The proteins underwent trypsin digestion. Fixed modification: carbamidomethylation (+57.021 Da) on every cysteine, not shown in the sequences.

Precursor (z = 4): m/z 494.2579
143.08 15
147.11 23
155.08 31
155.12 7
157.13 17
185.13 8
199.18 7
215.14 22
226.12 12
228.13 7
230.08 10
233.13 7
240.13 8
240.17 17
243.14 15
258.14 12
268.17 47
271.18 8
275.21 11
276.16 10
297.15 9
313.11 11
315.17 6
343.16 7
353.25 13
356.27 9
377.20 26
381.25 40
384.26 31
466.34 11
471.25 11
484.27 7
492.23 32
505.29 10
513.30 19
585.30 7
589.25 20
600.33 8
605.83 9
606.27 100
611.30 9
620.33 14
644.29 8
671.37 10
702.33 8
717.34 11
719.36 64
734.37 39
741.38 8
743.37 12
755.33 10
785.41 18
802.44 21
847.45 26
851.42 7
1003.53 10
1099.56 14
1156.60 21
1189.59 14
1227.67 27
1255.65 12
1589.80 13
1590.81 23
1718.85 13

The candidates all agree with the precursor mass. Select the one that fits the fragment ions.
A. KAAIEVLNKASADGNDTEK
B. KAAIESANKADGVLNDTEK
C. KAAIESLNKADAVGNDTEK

Best fit: B
Matched b and y ions stand at 8 for A, 16 for B and 9 for C.

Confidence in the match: 99%
Assigned peaks: {"y1": 147.11, "y2": 276.16, "y3": 377.20, "y4": 492.23, "y5": 606.27, "y6": 719.36, "y11": 1189.59, "b3": 271.18, "b4": 384.26, "b5": 513.30, "b6": 600.33, "b7": 671.37, "b8": 785.41, "b11": 1099.56, "b12": 1156.60, "b13": 1255.65, "y2-H2O": 258.14, "y5-NH3": 589.25, "y6-NH3": 702.33, "b10-NH3²⁺": 484.27, "a4": 356.27, "a13": 1227.67, "internal AA": 143.08, "internal AI-CO": 157.13, "internal AI": 185.13, "internal LN": 228.13, "internal ND": 230.08, "internal KAD": 315.17, "internal LND": 343.16}